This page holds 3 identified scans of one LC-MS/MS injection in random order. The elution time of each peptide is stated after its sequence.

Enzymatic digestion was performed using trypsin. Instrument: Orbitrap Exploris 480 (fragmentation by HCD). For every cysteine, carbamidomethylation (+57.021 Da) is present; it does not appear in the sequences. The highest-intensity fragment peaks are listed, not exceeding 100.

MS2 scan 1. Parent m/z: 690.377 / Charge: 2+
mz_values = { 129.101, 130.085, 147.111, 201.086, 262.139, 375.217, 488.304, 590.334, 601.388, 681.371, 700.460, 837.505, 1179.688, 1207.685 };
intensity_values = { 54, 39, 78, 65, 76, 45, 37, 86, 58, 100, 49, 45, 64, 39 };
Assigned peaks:
| m/z | ion |
|---|---|
| 129.101 | y_1-H2O |
| 130.085 | y_1-NH3 |
| 147.111 | y_1 |
| 201.086 | b_2 |
| 262.139 | y_2 |
| 375.217 | y_3 |
| 488.304 | y_4 |
| 590.334 | y_11^2 |
| 601.388 | y_5 |
| 681.371 | precursor-H2O^2 |
| 700.460 | y_6 |
| 837.505 | y_7 |
Best hit: EAAGDVHVLLLDK (confident, 99%)
Retention time: 37.7 min

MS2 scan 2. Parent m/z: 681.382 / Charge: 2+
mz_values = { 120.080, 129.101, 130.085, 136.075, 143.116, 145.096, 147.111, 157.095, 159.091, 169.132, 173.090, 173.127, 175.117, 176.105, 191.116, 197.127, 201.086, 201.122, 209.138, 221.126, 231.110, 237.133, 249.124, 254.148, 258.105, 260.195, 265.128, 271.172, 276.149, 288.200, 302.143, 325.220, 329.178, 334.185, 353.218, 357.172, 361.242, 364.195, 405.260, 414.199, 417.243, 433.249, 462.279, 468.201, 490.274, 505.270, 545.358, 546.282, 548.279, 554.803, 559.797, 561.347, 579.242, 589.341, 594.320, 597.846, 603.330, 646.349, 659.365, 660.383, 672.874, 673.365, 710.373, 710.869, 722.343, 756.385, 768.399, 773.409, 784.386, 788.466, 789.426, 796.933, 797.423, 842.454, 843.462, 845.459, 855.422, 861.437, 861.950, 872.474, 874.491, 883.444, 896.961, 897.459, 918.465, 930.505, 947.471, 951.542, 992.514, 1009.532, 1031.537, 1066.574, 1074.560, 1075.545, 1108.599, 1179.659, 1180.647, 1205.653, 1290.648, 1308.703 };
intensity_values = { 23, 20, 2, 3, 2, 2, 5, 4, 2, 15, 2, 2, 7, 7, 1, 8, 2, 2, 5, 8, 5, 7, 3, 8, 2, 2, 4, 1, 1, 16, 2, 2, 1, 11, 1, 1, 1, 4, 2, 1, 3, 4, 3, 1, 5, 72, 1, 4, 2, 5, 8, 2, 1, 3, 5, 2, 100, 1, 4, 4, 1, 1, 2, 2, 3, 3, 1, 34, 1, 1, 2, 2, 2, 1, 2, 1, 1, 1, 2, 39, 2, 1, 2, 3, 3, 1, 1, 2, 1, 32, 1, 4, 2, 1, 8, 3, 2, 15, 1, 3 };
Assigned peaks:
| m/z | ion |
|---|---|
| 129.101 | a_2 |
| 157.095 | b_2 |
| 169.132 | VP-CO internal |
| 175.117 | y_1 |
| 197.127 | VP internal |
| 209.138 | VH-CO internal |
| 237.133 | VH internal |
| 254.148 | b_3 |
| 271.172 | y_2-NH3 |
| 288.200 | y_2 |
| 325.220 | a_4 |
| 334.185 | PVH internal |
| 353.218 | b_4 |
| 357.172 | NIE internal |
| 417.243 | y_3 |
| 433.249 | VPVH internal |
| 462.279 | a_5 |
| 490.274 | b_5 |
| 505.270 | y_8^2 |
| 546.282 | y_4 |
| 554.803 | y_9^2 |
| 561.347 | a_6 |
| 589.341 | b_6 |
| 594.320 | b_11^2 |
| 603.330 | y_10^2 |
| 659.365 | y_5 |
| 756.385 | y_6-NH3 |
| 773.409 | y_6 |
| 872.474 | y_7 |
| 992.514 | y_8-NH3 |
| 1009.532 | y_8 |
| 1108.599 | y_9 |
| 1205.653 | y_10 |
Best hit: GVPVHVNIEEIR (confident, 99%)
Retention time: 41.6 min

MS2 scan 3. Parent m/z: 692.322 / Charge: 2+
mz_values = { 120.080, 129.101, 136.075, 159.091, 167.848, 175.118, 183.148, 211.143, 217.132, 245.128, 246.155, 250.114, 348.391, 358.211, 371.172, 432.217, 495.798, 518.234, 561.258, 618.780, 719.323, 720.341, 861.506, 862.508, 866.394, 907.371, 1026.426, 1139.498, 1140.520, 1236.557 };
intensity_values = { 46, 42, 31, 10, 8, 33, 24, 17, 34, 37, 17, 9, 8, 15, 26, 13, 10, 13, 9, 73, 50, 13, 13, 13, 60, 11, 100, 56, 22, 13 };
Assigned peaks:
| m/z | ion |
|---|---|
| 120.080 | Imm-F |
| 175.118 | y_1 |
| 183.148 | PL-CO internal |
| 211.143 | PL internal |
| 217.132 | a_2 |
| 245.128 | b_2 |
| 246.155 | y_2 |
| 358.211 | b_3 |
| 371.172 | PLC internal |
| 432.217 | y_4 |
| 518.234 | b_4 |
| 561.258 | y_5 |
| 618.780 | y_11^2 |
| 719.323 | y_7 |
| 866.394 | y_8 |
| 1026.426 | y_9 |
| 1139.498 | y_10 |
| 1236.557 | y_11 |
Best hit: FPLCFSAEGEAR (confident, 99%)
Retention time: 39.4 min